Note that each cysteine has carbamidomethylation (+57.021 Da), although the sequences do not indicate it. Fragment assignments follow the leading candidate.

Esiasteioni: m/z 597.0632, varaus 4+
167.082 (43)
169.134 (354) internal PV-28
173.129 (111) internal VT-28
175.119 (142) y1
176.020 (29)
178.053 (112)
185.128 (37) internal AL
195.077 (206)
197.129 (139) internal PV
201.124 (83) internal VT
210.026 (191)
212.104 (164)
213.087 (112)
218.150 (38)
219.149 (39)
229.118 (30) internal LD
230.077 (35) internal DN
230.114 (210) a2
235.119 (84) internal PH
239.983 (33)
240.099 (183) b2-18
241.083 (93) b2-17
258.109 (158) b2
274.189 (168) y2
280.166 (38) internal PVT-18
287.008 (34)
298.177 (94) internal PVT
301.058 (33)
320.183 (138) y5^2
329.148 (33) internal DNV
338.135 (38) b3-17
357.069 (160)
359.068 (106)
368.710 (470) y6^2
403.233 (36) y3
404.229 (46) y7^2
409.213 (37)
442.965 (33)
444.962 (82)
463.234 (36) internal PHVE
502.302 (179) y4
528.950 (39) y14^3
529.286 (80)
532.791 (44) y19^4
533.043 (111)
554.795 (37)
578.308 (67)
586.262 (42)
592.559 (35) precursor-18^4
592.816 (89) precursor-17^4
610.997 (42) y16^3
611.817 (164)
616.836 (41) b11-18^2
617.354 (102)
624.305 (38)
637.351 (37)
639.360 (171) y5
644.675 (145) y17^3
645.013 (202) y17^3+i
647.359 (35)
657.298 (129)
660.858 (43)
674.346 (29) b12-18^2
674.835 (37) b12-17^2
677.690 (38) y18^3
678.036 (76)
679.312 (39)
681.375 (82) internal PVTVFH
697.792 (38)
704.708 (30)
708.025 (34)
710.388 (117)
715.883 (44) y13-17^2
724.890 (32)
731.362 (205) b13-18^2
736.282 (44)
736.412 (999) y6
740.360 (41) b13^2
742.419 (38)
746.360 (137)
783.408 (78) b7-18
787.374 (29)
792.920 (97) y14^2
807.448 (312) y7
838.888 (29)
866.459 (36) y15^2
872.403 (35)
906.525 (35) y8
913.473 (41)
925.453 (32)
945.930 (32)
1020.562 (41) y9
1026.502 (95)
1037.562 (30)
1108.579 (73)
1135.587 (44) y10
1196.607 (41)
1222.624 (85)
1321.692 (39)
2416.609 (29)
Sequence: QEPVTVFHQALDNVAPHVEVR - 0.99
Modifications: none | Molecular formula: C106H165N31O32 | Residues the ladder does not order: Q1-E2, H8-L11

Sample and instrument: Enzyme used for proteolysis: trypsin. Spectra were acquired on Q Exactive.